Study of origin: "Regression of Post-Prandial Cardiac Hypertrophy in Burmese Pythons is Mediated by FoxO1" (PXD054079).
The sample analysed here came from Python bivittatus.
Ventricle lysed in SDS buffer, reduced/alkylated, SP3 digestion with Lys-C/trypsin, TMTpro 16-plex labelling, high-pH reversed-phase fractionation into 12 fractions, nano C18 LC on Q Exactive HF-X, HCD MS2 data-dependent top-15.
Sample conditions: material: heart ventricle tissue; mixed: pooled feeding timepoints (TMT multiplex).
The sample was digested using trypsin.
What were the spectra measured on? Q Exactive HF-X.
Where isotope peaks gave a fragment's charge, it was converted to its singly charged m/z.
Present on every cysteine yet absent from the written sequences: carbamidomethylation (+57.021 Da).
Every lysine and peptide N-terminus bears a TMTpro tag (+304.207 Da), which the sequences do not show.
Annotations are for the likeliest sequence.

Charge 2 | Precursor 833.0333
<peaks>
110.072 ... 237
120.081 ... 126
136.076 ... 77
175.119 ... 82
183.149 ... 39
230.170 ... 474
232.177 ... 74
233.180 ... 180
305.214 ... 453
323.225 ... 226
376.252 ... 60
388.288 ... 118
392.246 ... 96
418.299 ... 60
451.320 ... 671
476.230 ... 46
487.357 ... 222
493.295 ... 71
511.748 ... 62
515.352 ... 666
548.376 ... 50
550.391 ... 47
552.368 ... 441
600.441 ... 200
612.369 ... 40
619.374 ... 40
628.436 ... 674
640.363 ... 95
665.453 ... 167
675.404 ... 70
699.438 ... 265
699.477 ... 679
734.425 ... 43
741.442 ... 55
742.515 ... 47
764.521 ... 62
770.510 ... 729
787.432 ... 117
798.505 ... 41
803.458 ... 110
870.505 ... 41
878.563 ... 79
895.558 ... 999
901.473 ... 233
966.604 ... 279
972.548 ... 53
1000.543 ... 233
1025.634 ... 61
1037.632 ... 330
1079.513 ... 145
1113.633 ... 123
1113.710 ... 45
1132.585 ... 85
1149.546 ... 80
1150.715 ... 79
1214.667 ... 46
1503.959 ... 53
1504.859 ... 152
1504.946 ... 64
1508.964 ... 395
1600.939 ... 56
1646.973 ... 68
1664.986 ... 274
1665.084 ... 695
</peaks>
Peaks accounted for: 120.081 immonium F | 305.214 cleaved tag | 451.320 y1 | 487.357 a2 | 515.352 b2 | 552.368 y2 | 600.441 a3 | 628.436 b3 | 699.438 y3 | 699.477 b4 | 742.515 a5 | 770.510 b5 | 798.505 y4 | 895.558 y5 | 966.604 y6 | 1037.632 y7 | 1150.715 y8
Call: PLIAAPVFTK
P(correct): 99%
Modified residues: only the fixed ones
Monoisotopic mass: 1664.0522 Da
Matched intensity: 54%
Bonds covered: 8 of 9
Protein match: Myopalladin (MYPN, A0A9F5MU78)
Residues: 435-444
Species: Python bivittatus
Order not shown by the fragments: P1-L2